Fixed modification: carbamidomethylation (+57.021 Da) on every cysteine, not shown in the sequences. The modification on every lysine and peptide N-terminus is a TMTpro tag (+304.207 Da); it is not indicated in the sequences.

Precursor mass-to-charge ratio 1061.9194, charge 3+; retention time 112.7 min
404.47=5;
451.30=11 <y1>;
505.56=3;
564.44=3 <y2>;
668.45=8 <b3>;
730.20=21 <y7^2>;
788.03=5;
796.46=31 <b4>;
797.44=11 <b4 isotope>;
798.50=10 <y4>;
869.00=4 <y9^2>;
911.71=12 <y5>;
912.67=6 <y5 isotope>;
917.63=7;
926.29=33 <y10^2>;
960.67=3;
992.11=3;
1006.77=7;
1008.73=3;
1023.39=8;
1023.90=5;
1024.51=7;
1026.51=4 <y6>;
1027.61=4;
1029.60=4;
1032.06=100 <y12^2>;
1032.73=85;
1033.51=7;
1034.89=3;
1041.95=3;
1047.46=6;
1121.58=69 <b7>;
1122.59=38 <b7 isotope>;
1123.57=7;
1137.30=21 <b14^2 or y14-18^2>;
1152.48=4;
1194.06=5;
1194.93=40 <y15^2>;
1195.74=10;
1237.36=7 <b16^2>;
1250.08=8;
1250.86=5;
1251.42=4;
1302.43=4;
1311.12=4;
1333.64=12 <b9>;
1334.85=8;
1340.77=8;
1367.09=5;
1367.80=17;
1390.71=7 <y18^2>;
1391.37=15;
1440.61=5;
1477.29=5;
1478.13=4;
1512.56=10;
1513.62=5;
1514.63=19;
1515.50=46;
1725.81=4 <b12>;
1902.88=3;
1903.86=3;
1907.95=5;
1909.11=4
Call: VTYQPLDPDNYDKDLSFIK - 0.99
PTMs: only the fixed ones; Molecular formula: C128[13C]21H230N26[15N]6O43; Monoisotopic mass: 3182.7321 Da; Error: +1.3 ppm; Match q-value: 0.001; Observed mass: 3182.736 Da

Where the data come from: Source species: Mus musculus. Half retinas extracted in methanol:acetonitrile:water, protein pellets resolubilized, reduced, alkylated, trypsin digested, C18 cleaned, TMTpro 16-plex labelled with pooled carrier; nanoLC 180 min on Orbitrap Eclipse with FAIMS, SPS MS3 real-time search, positive mode. Sample conditions: material: retina; mixed conditions: nine mouse strains at 4, 12 and 18 months, both sexes, plus pooled carrier channel. Enzymatic digestion was performed using trypsin. Acquisition details: instrument Orbitrap Eclipse, fragmentation CID. Fragment masses are of low resolution, good to about 0.5 m/z.